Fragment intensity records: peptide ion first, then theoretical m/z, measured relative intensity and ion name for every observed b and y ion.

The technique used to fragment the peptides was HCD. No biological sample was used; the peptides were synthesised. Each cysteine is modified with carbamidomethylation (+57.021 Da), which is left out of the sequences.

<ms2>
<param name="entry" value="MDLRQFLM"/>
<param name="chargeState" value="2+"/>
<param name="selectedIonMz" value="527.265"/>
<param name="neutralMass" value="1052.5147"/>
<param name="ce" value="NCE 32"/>
<mz>150.06 247.07 263.14 322.66 396.20 516.26 644.32 694.37 791.39 807.45 904.47 922.48</mz>
<i>0.604 0.124 0.160 0.075 0.040 0.122 0.341 0.106 1.000 0.240 0.386 0.335</i>
<label>"y1" "b2" "y2" "b5^2" "b6^2" "b4" "b5" "y5" "b6" "y6" "b7" "y7"</label>
</ms2>

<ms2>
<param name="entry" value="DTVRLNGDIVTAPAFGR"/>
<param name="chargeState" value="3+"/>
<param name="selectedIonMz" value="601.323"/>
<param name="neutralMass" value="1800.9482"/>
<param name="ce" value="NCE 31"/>
<mz>175.12 217.08 232.14 274.15 309.67 350.19 379.21 436.22 450.25 472.25 492.76 547.30 585.34 592.82 618.34 699.38 719.38 743.91 756.40 793.44 818.45 871.43 984.51 1083.58 1184.63 1255.66</mz>
<i>0.205 0.070 0.019 0.338 0.027 0.012 0.069 0.088 0.104 0.025 0.038 1.000 0.020 0.074 0.291 0.035 0.828 0.026 0.062 0.017 0.163 0.893 0.541 0.109 0.023 0.023</i>
<label>"y1" "b2" "y2" "y5^2" "y6^2" "b6^2" "y3" "b8^2" "y4" "b4" "b9^2" "y5" "b5" "b11^2" "y6" "b6" "y7" "y14^2" "b7" "y15^2" "y8" "b8" "b9" "b10" "b11" "b12"</label>
</ms2>

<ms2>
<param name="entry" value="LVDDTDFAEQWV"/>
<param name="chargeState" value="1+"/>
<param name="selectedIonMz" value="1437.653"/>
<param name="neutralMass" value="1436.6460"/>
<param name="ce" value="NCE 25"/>
<mz>304.17 432.22 659.29 806.36 877.39 1006.44 1134.49 1320.57</mz>
<i>0.107 0.131 0.271 0.610 0.559 0.623 1.000 0.717</i>
<label>"y2" "y3" "b6" "b7" "b8" "b9" "b10" "b11"</label>
</ms2>